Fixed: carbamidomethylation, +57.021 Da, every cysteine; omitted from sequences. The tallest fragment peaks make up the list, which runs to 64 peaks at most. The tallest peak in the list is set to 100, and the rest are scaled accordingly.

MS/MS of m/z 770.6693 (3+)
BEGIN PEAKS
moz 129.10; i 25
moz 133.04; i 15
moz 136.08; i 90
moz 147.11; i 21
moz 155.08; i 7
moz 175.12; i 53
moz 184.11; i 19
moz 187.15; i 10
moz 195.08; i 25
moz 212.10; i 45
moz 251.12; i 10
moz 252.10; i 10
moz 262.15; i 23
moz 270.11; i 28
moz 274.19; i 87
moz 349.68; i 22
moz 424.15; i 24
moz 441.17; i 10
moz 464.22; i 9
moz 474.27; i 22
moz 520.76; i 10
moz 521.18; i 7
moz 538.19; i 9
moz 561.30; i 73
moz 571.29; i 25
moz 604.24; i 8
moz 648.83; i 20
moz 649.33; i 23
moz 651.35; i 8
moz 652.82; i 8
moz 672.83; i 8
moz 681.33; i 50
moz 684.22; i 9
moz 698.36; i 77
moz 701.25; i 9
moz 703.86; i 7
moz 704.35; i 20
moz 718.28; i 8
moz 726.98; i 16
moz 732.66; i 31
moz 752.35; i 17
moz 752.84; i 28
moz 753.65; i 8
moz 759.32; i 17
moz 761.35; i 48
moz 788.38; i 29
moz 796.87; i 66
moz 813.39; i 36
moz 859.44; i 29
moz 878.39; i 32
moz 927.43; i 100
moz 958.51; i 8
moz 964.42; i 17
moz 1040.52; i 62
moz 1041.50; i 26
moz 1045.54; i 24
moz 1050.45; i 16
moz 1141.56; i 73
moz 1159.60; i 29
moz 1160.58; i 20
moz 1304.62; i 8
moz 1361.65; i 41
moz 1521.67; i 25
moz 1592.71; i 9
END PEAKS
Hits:
1. NPGDGNYACGYTLNDHSAEVR (very high, 99%)
PTMs: only the fixed ones
Chemical formula: C95H140N30O36S
Precursor error: +4.0 ppm
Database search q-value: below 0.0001
Order taken from the database: G3-G5, A18-E19
Fragment ions: {"133.04": "imm. C(cam)", "136.08": "imm. Y", "155.08": "int(PG)", "175.12": "y_1", "184.11": "a_2", "195.08": "b_2-NH3", "212.10": "b_2", "251.12": "b_3-H2O", "252.10": "b_3-NH3", "270.11": "int(PGD)", "274.19": "y_2", "349.68": "y_6²⁺", "424.15": "b_5-NH3", "441.17": "b_5", "464.22": "y_8²⁺", "474.27": "y_4", "520.76": "y_9²⁺", "538.19": "b_6-NH3", "561.30": "y_5", "571.29": "y_10²⁺", "604.24": "int(PGDGNY)", "652.82": "y_11²⁺", "681.33": "y_12²⁺", "698.36": "y_6", "701.25": "b_7-NH3", "718.28": "b_7", "732.66": "y_20³⁺", "752.84": "y_13-NH3²⁺", "761.35": "y_13²⁺", "796.87": "y_14²⁺", "813.39": "y_7", "878.39": "y_15²⁺", "927.43": "y_8", "1040.52": "y_9", "1141.56": "y_10", "1304.62": "y_11", "1361.65": "y_12", "1521.67": "y_13", "1592.71": "y_14"}

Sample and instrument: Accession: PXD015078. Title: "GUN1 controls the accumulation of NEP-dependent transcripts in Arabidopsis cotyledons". Sampled organism(s): Arabidopsis thaliana. The sample: strain: Col-0; genotype: wild type; material: seedlings (cotyledons); treatment: none (no lincomycin); time: 6 days after sowing; extract: soluble protein fraction. The proteins underwent trypsin digestion. The peptides were measured on Q Exactive.